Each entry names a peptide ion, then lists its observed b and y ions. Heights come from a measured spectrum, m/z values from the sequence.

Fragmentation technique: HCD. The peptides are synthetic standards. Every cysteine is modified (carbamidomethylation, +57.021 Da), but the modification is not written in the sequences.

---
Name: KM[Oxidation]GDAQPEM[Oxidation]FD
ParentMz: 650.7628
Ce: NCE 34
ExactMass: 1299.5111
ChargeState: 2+
ms2:
  - [134.045, 3.5, "y1"]
  - [260.115, 0.9, "b5++"]
  - [276.138, 6.7, "b2"]
  - [281.113, 50.3, "y2"]
  - [324.145, 5.8, "b6++"]
  - [333.159, 2.3, "b3"]
  - [372.671, 5.9, "b7++"]
  - [428.149, 31.2, "y3"]
  - [437.192, 8.7, "b8++"]
  - [448.186, 11.6, "b4"]
  - [510.710, 2.8, "b9++"]
  - [519.223, 10.1, "b5"]
  - [557.191, 1.6, "y4"]
  - [647.282, 100.0, "b6"]
  - [654.244, 37.6, "y5"]
  - [744.334, 2.3, "b7"]
  - [873.377, 20.0, "b8"]
  - [1020.412, 8.1, "b9"]

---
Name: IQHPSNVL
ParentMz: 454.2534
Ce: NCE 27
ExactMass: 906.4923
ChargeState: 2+
ms2:
  - [132.102, 45.4, "y1"]
  - [231.170, 9.5, "y2"]
  - [242.150, 3.1, "b2"]
  - [282.150, 1.7, "b5++"]
  - [339.172, 20.0, "b6++"]
  - [379.209, 35.0, "b3"]
  - [388.706, 10.1, "b7++"]
  - [476.262, 0.7, "b4"]
  - [529.298, 3.8, "y5"]
  - [563.294, 5.1, "b5"]
  - [666.357, 2.0, "y6"]
  - [677.337, 100.0, "b6"]
  - [776.405, 56.0, "b7"]
  - [794.416, 1.7, "y7"]

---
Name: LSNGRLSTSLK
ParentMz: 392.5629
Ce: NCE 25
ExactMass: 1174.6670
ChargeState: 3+
ms2:
  - [147.113, 6.5, "y1"]
  - [201.123, 4.3, "b2"]
  - [260.197, 1.6, "y2"]
  - [264.648, 0.1, "b5++"]
  - [315.166, 0.2, "b3"]
  - [347.229, 0.8, "y3"]
  - [415.230, 0.2, "b8++"]
  - [431.261, 3.0, "y8++"]
  - [448.277, 3.0, "y4"]
  - [458.746, 0.1, "b9++"]
  - [488.283, 30.8, "y9++"]
  - [515.288, 0.2, "b10++"]
  - [528.289, 1.0, "b5"]
  - [531.799, 100.0, "y10++"]
  - [535.309, 0.9, "y5"]
  - [648.393, 0.6, "y6"]
  - [829.453, 1.6, "b8"]
  - [861.515, 0.2, "y8"]
  - [916.485, 3.8, "b9"]

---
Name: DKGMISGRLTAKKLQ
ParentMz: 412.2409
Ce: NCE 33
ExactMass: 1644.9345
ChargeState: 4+
ms2:
  - [147.076, 40.0, "y1"]
  - [216.599, 0.6, "b4++"]
  - [244.129, 10.0, "b2"]
  - [258.679, 1.6, "y4++"]
  - [260.160, 26.4, "y2"]
  - [294.197, 2.4, "y5++"]
  - [301.151, 13.4, "b3"]
  - [316.657, 0.7, "b6++"]
  - [338.885, 0.6, "y9+++"]
  - [344.721, 0.9, "y6++"]
  - [367.896, 6.6, "y10+++"]
  - [388.255, 15.9, "y3"]
  - [405.591, 9.1, "y11+++"]
  - [423.219, 2.2, "b8++"]
  - [432.191, 25.8, "b4"]
  - [449.271, 2.7, "y12+++"]
  - [462.934, 1.7, "b13+++"]
  - [468.278, 8.9, "y13+++"]
  - [479.314, 3.9, "y8++"]
  - [479.761, 1.0, "b9++"]
  - [500.629, 1.4, "b14+++"]
  - [507.825, 18.3, "y9++"]
  - [510.976, 1.7, "y14+++"]
  - [516.350, 5.8, "y4"]
  - [530.284, 1.1, "b10++"]
  - [545.275, 2.7, "b5"]
  - [551.341, 100.0, "y10++"]
  - [607.883, 40.4, "y11++"]
  - [673.403, 1.3, "y12++"]
  - [688.435, 1.0, "y6"]
  - [693.898, 0.6, "b13++"]
  - [701.914, 1.1, "y13++"]
  - [801.519, 0.7, "y7"]
  - [957.620, 0.4, "y8"]

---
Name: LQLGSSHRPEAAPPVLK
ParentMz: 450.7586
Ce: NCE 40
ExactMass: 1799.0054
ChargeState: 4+
ms2:
  - [147.113, 100.0, "y1"]
  - [242.150, 70.0, "b2"]
  - [260.197, 83.1, "y2"]
  - [277.189, 19.3, "y5++"]
  - [355.234, 4.3, "b3"]
  - [359.265, 11.7, "y3"]
  - [416.555, 3.0, "b12+++"]
  - [456.318, 48.0, "y4"]
  - [461.274, 2.7, "y9++"]
  - [482.600, 6.9, "y14+++"]
  - [539.324, 5.5, "y10++"]
  - [553.291, 14.2, "b10++"]
  - [553.371, 59.8, "y5"]
  - [586.320, 4.2, "b6"]
  - [588.810, 15.1, "b11++"]
  - [624.328, 29.4, "b12++"]
  - [651.370, 8.7, "y12++"]
  - [694.886, 5.3, "y13++"]
  - [721.381, 4.3, "b14++"]
  - [723.397, 27.0, "y14++"]
  - [921.540, 4.3, "y9"]

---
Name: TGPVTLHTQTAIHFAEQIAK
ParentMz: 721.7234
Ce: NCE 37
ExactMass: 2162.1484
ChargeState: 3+
ms2:
  - [147.113, 100.0, "y1"]
  - [159.076, 26.0, "b2"]
  - [218.150, 79.3, "y2"]
  - [256.129, 48.2, "b3"]
  - [331.234, 28.7, "y3"]
  - [355.198, 16.9, "b4"]
  - [472.253, 43.2, "y8++"]
  - [588.335, 19.6, "y5"]
  - [659.372, 52.9, "y6"]
  - [679.365, 16.8, "b13++"]
  - [706.388, 15.5, "b7"]
  - [752.899, 15.6, "b14++"]
  - [788.418, 25.0, "b15++"]
  - [797.920, 23.9, "y14++"]
  - [806.441, 65.1, "y7"]
  - [807.436, 25.6, "b8"]
  - [852.939, 18.2, "b16++"]
  - [854.462, 20.4, "y15++"]
  - [916.968, 18.5, "b17++"]
  - [943.500, 54.1, "y8"]
  - [1107.579, 25.8, "b11"]
  - [1220.663, 39.1, "b12"]
  - [1228.668, 16.4, "y11"]
  - [1356.727, 17.6, "y12"]
  - [1457.775, 15.1, "y13"]